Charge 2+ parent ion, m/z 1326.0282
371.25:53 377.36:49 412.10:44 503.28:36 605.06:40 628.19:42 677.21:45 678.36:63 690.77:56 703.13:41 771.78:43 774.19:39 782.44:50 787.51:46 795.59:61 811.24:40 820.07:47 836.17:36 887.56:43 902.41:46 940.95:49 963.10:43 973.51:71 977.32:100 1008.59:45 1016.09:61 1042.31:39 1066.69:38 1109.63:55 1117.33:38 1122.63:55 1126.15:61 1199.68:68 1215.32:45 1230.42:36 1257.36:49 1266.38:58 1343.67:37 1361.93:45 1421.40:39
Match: LDSSNPSADC(+57.02)C(+57.02)TILC(+57.02)SETTGC(+57.02)M(+15.99)R (low)
Observed mass: 2650.042 Da
Marked peaks: b9 at 887.56, y9 at 1117.33, y10 at 1230.42, y11 at 1343.67, b13 at 1421.40

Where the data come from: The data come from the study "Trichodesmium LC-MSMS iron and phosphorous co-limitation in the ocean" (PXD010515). organism=Trichodesmium erythraeum IMS101. Experimental condition: strain: IMS101. The digest was prepared with trypsin. The mass spectrometer used for acquisition was Orbitrap Fusion. Low-resolution MS/MS; allow 0.5 m/z on fragment masses.